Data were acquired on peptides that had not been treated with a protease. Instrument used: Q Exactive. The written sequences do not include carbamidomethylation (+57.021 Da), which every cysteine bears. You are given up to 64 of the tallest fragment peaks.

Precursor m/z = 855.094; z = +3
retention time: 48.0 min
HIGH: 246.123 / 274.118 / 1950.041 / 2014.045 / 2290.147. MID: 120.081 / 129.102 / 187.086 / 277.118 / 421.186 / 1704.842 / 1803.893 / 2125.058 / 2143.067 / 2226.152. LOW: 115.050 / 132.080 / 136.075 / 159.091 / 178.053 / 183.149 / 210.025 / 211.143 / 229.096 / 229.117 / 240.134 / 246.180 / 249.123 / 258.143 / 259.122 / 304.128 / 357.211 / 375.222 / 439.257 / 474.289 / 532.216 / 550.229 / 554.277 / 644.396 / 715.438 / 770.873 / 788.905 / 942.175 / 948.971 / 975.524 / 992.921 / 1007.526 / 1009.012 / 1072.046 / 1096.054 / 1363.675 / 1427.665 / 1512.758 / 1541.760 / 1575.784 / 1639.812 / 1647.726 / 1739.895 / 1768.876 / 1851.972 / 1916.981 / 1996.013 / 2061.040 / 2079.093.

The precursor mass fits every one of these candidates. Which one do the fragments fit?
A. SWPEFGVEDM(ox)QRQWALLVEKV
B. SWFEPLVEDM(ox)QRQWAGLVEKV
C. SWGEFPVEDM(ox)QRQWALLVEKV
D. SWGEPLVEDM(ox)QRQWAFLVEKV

SWFEPLVEDM(ox)QRQWAGLVEKV, candidate B.

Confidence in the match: strong
Ion assignments: 2014.045 is y_17, 2290.147 is y_19, 274.118 is b_2, 1950.041 is y_17-CH4SO, 246.123 is a_2, 2226.152 is y_19-CH4SO, 2143.067 is y_18, 1704.842 is y_14, 1803.893 is y_15, 421.186 is b_3, 120.081 is Imm-F, 277.118 is int FE, 2125.058 is y_18-H2O, 240.134 is int EK-H2O, 1072.046 is y_18^2, 2079.093 is y_18-CH4SO, 246.180 is y_2, 1996.013 is y_17-H2O, 1916.981 is y_16, 1007.526 is y_17^2, 375.222 is y_3, 1739.895 is y_15-CH4SO, 211.143 is int PL, 159.091 is Imm-W, 644.396 is y_6, 183.149 is int PL-CO, 249.123 is int FE-CO, 357.211 is y_3-H2O, 550.229 is b_4, 1575.784 is y_13, 258.143 is int EK, 474.289 is y_4, 554.277 is int PLVED, 439.257 is int EPLV, 532.216 is b_4-H2O, 975.524 is y_17-CH4SO^2, 715.438 is y_7, 229.117 is int VE